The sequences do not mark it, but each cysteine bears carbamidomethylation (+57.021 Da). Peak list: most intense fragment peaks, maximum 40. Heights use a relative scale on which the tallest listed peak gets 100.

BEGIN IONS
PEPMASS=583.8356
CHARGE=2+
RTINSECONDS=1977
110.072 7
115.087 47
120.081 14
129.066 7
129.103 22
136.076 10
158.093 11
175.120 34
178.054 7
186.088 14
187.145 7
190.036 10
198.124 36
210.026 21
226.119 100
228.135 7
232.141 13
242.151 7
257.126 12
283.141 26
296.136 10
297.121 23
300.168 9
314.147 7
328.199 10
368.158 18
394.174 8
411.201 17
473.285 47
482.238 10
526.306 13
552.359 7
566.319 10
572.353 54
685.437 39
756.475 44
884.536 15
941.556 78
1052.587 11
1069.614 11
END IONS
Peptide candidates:
1. PQGQAIVGALGR 99%
Calculated mass: 1165.6568 Da
Explained intensity: 73%
Backbone bonds with an ion: 9 of 11
Taxon: Mycobacterium avium
Specificity: one end was not made by the enzyme
Residues the ladder does not order: G8-L10
Ions assigned:
226.12  b2
941.56  y10
572.35  y6
473.29  y5
756.48  y8
685.44  y7
198.12  a2
175.12  y1
283.14  b3
411.20  b4
884.54  y9
186.09  internal QG
232.14  y2
257.13  internal GQA
158.09  y1-17
1069.61  y11
1052.59  y11-17
482.24  b5
328.20  y3-17
394.17  b4-17
129.07  internal GA
314.15  internal QGQ
242.15  internal GAL
228.14  internal VGA

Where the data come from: In terms of species, the sample is from Mycobacterium avium 104. enzyme=trypsin. Note that the instrument was Orbitrap Fusion.